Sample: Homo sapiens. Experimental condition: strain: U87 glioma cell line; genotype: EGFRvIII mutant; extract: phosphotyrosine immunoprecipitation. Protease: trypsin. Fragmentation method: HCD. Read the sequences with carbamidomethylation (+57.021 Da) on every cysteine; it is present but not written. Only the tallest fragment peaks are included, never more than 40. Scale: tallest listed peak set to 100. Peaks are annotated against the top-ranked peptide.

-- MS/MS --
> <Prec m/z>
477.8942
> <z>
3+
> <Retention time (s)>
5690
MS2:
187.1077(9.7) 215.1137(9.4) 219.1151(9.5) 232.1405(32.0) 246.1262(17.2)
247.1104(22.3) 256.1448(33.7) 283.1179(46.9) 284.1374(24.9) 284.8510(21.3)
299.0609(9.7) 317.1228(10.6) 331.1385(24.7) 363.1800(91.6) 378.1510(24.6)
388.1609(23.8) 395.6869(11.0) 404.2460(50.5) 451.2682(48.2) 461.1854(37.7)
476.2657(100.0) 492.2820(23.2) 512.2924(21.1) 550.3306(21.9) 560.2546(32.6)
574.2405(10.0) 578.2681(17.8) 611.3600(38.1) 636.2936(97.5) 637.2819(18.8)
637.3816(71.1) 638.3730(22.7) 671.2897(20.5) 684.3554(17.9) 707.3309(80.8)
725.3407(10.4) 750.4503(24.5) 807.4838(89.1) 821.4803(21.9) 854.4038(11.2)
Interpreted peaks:
- y2 +GR, 232.1405
- y3 +M, 363.1800
- y4 +L, 476.2657
- y5 +C, 636.2936
- y6 +A, 707.3309
- y7 +F, 854.4038
- b2 +M[+15.9949]V, 247.1104
- b3 +M, 378.1510
- b5 +TV, 578.2681
- b6 +F, 725.3407
- y2-NH3, 215.1137
- b4-H2O, 461.1854
- b5-H2O, 560.2546
- a2, 219.1151
Possible peptides:
#1 M[+15.9949]VMTVFACLMGR (prob. 95%)
Modifications: oxidation on M1 | Calculated monoisotopic mass: 1430.6543 Da | Mass error: +4.5 ppm | Cleavages seen: 8 of 11 | Order not shown by the fragments: M1-V2, T4-V5, G11-R12